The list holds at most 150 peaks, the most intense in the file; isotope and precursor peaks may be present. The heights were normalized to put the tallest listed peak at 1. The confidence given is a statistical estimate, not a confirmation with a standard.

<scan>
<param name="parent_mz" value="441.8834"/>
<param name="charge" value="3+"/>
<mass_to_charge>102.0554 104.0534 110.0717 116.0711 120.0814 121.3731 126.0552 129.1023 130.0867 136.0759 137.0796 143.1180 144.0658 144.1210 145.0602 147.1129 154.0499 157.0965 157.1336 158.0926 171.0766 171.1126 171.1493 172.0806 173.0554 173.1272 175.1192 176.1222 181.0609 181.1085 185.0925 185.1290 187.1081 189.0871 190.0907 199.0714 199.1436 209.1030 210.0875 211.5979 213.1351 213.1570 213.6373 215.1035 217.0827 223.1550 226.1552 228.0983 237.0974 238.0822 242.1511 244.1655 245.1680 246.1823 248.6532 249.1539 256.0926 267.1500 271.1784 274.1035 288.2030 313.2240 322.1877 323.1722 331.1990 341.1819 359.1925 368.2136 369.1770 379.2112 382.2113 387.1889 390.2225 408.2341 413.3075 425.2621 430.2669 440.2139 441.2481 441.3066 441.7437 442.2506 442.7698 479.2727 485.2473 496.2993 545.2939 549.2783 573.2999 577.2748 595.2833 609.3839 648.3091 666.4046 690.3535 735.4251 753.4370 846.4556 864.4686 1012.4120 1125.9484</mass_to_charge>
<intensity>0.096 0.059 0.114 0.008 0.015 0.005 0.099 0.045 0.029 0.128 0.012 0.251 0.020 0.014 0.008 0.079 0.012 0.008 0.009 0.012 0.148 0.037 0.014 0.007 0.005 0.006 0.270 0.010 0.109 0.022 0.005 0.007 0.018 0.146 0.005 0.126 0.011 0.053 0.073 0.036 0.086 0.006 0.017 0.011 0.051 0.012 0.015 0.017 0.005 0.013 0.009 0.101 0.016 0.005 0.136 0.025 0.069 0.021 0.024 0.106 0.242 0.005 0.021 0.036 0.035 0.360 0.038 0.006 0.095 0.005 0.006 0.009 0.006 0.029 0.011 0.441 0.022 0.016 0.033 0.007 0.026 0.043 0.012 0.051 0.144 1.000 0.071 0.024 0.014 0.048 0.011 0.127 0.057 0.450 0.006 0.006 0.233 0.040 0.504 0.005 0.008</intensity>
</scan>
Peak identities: 147.11 -> y1 +K | 244.17 -> y2 +P | 331.20 -> y3 +S | 430.27 -> y4 +V | 545.29 -> y5 +D | 485.25 -> b4 | 648.31 -> b5 +Y | 129.10 -> y1-H2O | 130.09 -> y1-NH3 | 226.16 -> y2-H2O | 157.10 -> y3-H2O++ | 104.05 -> M immonium | 136.08 -> Y immonium | 137.08 -> Y immonium isotope | 245.17 -> y2 isotope
Interpretation: NRVDYMDVSPK
Estimated probability: 90%
Modifications: none; Elemental formula: C56H90N16O19S; Mass error: -0.4 ppm; Matched intensity: 11%; Bond coverage: 7 of 10; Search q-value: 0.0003; Taxon: Bacillus subtilis; Neutral mass: 1322.628 Da; Stretches of unproven order: N1-D4

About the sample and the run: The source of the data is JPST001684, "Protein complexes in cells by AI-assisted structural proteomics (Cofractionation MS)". The sample was taken from Bacillus subtilis subsp. subtilis str. 168. Conditions of this sample: strain: 168. Digestion: trypsin. Acquisition was done on Q Exactive.